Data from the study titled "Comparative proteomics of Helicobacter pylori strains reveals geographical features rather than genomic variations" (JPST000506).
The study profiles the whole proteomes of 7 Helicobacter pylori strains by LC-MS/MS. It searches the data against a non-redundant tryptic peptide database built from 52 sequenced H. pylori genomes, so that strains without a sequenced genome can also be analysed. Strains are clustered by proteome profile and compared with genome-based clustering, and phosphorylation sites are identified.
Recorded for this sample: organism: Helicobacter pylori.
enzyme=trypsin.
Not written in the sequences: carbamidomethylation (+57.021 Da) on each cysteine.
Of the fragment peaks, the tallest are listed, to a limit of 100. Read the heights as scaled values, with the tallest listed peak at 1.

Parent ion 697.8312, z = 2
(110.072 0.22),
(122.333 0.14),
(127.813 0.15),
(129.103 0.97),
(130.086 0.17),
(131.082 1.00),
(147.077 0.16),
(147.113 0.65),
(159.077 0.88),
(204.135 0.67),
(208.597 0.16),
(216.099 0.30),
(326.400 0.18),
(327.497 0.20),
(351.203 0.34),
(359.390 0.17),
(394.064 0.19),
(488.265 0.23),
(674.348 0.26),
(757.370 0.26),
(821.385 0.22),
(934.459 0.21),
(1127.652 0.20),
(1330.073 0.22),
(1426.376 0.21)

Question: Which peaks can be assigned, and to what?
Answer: immonium H 110.07; y1-H2O 129.10; y1-NH3 130.09; a2 131.08; y1 147.11; b2 159.08; y2 204.14; int. TN 216.10; y3 351.20; y4 488.27; y5 674.35; y6 821.39; y7 934.46

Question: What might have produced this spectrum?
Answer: SATNSIM[Oxidation]WHFGK
Match confidence: 0.99